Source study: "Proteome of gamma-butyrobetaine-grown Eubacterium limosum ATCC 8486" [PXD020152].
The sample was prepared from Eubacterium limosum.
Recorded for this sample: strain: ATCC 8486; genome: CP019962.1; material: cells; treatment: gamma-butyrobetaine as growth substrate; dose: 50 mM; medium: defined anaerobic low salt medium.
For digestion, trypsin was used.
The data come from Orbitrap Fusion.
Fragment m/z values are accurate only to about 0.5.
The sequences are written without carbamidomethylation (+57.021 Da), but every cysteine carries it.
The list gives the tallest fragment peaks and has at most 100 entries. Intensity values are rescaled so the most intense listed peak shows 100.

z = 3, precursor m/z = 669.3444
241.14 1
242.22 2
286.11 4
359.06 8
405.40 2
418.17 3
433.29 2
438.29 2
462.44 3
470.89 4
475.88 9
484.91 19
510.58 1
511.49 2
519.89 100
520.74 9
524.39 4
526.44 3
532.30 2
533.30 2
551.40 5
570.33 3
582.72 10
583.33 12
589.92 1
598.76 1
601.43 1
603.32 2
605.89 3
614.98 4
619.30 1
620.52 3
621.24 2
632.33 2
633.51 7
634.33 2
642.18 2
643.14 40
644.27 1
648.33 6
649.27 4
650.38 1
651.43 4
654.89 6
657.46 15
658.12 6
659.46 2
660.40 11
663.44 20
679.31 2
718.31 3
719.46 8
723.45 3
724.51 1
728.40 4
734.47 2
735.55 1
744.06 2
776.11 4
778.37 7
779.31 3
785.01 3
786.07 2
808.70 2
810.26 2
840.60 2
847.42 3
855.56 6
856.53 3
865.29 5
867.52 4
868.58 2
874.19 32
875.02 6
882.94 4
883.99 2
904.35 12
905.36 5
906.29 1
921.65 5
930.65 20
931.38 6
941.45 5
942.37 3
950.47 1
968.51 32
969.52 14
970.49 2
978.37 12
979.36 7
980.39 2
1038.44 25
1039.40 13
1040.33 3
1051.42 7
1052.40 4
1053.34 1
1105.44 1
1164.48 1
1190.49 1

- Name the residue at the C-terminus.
  Residue: lysine (K).

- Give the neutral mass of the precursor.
  Neutral mass = 3 × (m/z − 1.00728) = 2005.011 Da.

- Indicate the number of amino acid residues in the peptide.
  18 residues in total.

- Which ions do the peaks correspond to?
  b2 = 242.22; b4 = 438.29; b10-H2O²⁺ = 475.88; b10²⁺ = 484.91; y8²⁺ = 519.89; b5 = 551.40; y9²⁺ = 570.33; b12²⁺ = 614.98; precursor-H2O³⁺ = 663.44; b13²⁺ = 679.31; b7 = 723.45; b7 iso1 = 724.51; y13²⁺ = 728.40; y6 = 778.37; y6 iso1 = 779.31; y14²⁺ = 785.01; b9 = 867.52; b9 iso1 = 868.58; y16²⁺ = 882.94; b17²⁺ or y17-H2O²⁺ = 930.65; y7 = 941.45; y7 iso1 = 942.37; b10 = 968.51; b10 iso1 = 969.52; y8 = 1038.44; y8 iso1 = 1039.40

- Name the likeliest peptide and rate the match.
  KLPVIGDSGTPYEEELMK
Posterior probability: 99%

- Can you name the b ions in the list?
  b2, b4, b5, b7, b9, b10, b12 and b13.

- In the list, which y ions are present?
  y6, y7, y8, y9, y13, y14 and y16.

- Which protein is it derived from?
  Iron ABC transporter substrate-binding protein (PTZ04_09190, A0ABT5UNB2), residues 103 to 120 (other genes whose proteins hold it: 2).